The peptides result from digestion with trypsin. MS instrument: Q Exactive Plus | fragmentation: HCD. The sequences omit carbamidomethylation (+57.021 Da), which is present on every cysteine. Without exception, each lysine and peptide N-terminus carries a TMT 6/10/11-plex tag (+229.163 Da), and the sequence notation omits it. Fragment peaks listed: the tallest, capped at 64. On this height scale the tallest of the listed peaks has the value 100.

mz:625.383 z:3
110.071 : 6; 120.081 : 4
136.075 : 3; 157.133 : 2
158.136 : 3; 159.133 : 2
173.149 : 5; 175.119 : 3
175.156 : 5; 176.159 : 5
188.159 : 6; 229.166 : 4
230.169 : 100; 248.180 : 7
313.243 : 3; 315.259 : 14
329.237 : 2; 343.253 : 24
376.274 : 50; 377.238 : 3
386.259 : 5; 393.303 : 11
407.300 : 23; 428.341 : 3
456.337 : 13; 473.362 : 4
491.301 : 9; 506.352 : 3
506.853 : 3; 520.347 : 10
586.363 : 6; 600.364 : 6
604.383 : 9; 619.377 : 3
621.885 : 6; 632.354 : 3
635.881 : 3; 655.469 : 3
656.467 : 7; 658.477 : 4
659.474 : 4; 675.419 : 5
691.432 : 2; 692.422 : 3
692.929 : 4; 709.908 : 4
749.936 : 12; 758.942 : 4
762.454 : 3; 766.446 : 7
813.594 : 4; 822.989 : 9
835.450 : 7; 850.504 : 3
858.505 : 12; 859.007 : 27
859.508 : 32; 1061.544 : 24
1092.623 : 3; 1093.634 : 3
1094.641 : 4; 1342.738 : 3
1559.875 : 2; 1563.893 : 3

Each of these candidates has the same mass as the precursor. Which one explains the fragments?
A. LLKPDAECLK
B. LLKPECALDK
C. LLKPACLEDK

Choice B, LLKPECALDK. The b and y ions that match come to 9 for A, 17 for B and 11 for C.

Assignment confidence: confident, 99%
Peak labels: cleaved tag 230.169; y1 376.274; y7 1061.544; b1 343.253; b3++ 407.300; a1 315.259; b2 456.337; b9++ 749.936; b5++ 520.347; y3 604.383; y2 491.301; y5 835.450; y9++ 766.446; b6++ 600.364; y4 675.419; y8++ 709.908; b3 813.594; b8++ iso1 692.929; b7++ 635.881; b8++ 692.422; p-H2O+++ 619.377; a2 428.341